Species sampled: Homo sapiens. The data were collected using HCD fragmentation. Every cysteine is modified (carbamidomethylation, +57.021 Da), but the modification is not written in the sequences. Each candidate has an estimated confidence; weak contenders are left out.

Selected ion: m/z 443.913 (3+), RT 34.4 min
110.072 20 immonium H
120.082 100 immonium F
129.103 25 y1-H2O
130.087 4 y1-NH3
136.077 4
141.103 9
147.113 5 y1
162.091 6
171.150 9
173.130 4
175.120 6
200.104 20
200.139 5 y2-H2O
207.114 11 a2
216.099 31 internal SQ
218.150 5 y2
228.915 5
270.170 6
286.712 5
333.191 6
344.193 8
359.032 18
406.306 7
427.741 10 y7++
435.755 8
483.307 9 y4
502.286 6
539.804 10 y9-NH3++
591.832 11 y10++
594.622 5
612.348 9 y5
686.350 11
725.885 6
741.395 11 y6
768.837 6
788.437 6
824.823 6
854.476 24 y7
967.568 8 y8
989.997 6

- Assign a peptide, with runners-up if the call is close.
  FSQILEEHKAK
Certainty: confident, 99%
Also possible: n/a

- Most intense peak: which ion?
  That's immonium F at m/z 120.082, in other words the immonium ion of phenylalanine.

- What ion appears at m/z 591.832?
  Peak m/z 591.832 -> y10++: the last 10 residues (SQILEEHKAK), charge 2+.